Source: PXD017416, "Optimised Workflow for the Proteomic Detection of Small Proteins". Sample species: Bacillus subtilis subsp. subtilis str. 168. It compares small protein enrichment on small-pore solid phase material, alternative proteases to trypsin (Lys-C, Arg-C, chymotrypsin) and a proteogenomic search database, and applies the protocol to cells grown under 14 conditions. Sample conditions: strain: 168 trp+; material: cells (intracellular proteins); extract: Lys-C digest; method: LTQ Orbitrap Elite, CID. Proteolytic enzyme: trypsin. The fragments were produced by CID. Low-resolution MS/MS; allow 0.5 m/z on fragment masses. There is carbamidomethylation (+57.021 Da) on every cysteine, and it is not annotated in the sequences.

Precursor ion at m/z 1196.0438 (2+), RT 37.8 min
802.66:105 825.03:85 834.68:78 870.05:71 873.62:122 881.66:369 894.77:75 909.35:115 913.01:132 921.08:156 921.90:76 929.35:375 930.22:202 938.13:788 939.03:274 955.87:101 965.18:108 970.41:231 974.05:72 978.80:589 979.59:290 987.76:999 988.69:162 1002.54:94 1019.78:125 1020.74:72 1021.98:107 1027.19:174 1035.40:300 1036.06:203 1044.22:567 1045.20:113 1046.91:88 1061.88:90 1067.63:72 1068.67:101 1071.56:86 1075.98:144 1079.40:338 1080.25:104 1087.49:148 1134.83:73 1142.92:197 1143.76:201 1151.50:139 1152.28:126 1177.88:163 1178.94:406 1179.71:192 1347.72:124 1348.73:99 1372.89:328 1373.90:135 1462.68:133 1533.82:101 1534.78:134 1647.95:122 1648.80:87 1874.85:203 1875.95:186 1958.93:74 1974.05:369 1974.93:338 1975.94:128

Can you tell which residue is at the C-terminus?
Alanine (A)

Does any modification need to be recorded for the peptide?
Yep: oxidation on M12.

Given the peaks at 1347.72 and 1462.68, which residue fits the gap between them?
The distance between the peaks is 114.96, which fits the residue mass of aspartate (D), 115.03.

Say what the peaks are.
881.66: b16^2
929.35: y9
930.22: y9 isotope
938.13: b17^2
987.76: b18^2
1044.22: b19^2 or y10
1071.56: b10
1087.49: b20^2
1151.50: b21^2
1347.72: b12
1348.73: b12 isotope
1462.68: b13
1874.85: b17
1875.95: b17 isotope
1974.05: b18
1974.93: b18 isotope

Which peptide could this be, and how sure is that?
SAIANAEHNYEM(ox)DANNLVISQA
How sure: 98%